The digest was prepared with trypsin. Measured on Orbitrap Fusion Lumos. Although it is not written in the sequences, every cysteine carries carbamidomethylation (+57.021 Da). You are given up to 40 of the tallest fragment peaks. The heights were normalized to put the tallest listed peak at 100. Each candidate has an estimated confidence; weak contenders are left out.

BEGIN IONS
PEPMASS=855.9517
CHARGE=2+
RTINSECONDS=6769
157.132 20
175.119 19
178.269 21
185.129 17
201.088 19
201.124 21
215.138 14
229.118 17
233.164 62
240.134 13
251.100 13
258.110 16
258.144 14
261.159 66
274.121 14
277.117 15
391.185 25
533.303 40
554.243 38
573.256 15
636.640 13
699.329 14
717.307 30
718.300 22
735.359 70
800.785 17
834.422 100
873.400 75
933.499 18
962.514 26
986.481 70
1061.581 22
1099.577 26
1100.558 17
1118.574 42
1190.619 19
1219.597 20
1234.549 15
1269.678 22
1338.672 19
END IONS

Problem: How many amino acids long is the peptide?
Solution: Number of residues: 16.

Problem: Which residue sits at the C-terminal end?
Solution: Lysine, K.

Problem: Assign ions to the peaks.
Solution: 391.19 y3 +DEK, 554.24 y4 +Y, 717.31 y5 +Y, 873.40 y7 +GV, 986.48 y8 +L, 1099.58 y9 +I, 1269.68 y11 +GL, 185.13 b2 +IA, 258.14 y2-H2O, 157.13 a2, 258.11 int AEG

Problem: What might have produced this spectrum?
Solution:
- IAEGAGLILGVYYDEK [0.99]

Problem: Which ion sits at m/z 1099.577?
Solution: Identity of m/z 1099.577: y9 - the last 9 residues (ILGVYYDEK), charge 1+.

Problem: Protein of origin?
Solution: Cytosol aminopeptidase (g.25466, A0A1B6F785, Cuerna arida), residues 52 to 67.

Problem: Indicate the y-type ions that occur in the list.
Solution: y3, y4, y5, y7, y8, y9 and y11.